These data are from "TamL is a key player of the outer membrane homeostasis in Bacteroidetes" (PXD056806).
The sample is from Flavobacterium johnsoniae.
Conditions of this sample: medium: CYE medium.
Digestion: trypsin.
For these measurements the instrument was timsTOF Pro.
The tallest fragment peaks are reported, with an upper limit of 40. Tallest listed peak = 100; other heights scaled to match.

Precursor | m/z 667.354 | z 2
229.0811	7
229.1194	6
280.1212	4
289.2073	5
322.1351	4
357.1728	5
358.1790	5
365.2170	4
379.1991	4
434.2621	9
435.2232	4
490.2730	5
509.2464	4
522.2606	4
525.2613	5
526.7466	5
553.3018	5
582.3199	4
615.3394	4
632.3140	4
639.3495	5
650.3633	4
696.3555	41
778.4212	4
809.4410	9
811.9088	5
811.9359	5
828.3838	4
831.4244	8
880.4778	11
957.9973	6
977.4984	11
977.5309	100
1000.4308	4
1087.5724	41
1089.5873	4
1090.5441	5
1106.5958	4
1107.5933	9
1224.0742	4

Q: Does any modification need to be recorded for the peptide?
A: No modification to report.

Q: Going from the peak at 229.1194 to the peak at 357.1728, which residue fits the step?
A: The gap is 128.0534, which matches glutamine (Q), residue mass 128.0586.

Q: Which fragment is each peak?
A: {"434.2621": "y4", "696.3555": "y6", "809.4410": "y7", "880.4778": "y8", "977.5309": "y9", "553.3018": "y10(2+)", "229.1194": "b2", "357.1728": "b3", "525.2613": "b5", "1087.5724": "y10-H2O", "435.2232": "FSSI internal"}

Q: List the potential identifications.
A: {"DIQPAIDFSSIK": 0.99}

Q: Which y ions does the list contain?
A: y4, y6, y7, y8, y9 and y10.